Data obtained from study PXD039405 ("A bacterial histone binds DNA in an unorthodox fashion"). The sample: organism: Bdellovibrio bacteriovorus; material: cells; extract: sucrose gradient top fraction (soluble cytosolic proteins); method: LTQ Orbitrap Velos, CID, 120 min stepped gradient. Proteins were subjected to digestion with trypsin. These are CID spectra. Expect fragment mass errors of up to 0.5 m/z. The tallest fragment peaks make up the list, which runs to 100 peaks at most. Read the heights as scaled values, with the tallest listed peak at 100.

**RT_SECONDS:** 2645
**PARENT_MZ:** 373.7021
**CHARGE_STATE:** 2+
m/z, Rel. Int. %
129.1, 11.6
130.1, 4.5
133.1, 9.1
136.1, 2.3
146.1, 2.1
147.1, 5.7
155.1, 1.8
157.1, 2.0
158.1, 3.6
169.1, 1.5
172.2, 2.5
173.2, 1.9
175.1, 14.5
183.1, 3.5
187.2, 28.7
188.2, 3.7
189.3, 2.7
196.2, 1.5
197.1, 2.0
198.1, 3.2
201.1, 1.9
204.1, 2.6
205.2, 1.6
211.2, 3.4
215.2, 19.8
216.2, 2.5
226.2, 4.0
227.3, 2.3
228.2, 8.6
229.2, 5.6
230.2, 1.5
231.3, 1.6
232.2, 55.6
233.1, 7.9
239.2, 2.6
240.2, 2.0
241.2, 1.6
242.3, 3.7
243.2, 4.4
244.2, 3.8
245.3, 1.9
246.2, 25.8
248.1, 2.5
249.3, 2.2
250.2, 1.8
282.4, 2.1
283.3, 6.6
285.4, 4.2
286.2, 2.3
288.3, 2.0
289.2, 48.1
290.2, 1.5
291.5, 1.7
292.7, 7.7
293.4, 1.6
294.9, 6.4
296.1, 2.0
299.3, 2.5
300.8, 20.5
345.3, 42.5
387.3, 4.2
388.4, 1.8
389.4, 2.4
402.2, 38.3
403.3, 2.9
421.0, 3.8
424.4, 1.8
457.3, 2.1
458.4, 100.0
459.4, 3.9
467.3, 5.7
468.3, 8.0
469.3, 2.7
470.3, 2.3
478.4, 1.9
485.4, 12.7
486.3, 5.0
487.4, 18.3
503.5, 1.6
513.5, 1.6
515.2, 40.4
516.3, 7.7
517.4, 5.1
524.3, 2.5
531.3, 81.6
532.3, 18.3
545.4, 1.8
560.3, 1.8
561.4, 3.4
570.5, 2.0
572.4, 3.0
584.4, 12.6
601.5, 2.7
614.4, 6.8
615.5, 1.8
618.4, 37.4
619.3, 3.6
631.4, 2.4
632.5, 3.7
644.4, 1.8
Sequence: GAC(cam)LIGR - 98%
Elemental formula: C30H55N11O9S
Monoisotopic mass: 745.3905 Da
Precursor mass error: -1.1 ppm
Cleavages seen: 5 of 6
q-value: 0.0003
Observed mass: 745.390 Da
Residues the ladder does not order: G1-A2
Assigned peaks:
175.1	y1
232.2	y2
458.4	y4
618.4	y5
129.1	b2
289.2	b3
402.2	b4
515.2	b5
572.4	b6
215.2	y2-NH3
487.4	a5
345.3	y3 or y6++
403.3	b4 M+1
459.4	y4 M+1
516.3	b5 M+1
619.3	y5 M+1